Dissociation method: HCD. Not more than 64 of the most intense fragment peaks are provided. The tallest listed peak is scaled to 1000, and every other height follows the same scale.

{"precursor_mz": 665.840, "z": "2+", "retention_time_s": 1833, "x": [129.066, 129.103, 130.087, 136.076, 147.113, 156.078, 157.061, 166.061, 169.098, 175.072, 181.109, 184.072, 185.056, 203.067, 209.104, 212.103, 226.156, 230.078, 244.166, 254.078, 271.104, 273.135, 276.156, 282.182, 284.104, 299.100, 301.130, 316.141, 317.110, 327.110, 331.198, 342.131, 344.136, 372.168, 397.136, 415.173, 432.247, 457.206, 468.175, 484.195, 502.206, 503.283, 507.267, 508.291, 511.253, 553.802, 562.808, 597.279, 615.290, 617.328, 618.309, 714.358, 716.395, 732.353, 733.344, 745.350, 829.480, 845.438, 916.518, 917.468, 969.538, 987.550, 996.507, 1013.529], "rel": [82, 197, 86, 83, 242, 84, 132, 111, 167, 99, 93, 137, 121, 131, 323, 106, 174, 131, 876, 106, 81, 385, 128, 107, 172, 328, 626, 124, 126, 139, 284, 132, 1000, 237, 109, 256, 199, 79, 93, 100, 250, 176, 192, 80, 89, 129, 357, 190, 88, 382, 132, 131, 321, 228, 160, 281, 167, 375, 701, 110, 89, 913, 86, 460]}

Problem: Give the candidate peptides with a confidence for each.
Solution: [+43.0058]-YHASLVGQTSPK (confidence 0.99)

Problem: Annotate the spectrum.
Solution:
m/z 129.10: y1-H2O
m/z 130.09: y1-NH3
m/z 136.08: Y immonium
m/z 147.11: y1
m/z 181.11: internal HA-CO
m/z 209.10: internal HA
m/z 226.16: y2-H2O
m/z 244.17: y2
m/z 316.14: a2
m/z 331.20: y3
m/z 344.14: b2
m/z 415.17: b3
m/z 432.25: y4
m/z 484.20: b4-H2O
m/z 502.21: b4
m/z 553.80: y11-H2O++
m/z 562.81: y11++
m/z 597.28: b5-H2O
m/z 615.29: b5
m/z 617.33: y6
m/z 714.36: b6
m/z 716.40: y7
m/z 829.48: y8
m/z 916.52: y9
m/z 969.54: y10-H2O
m/z 987.55: y10

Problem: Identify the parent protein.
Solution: Nucleolar protein 58 (NOP58, Q9Y2X3), residues 342 to 353.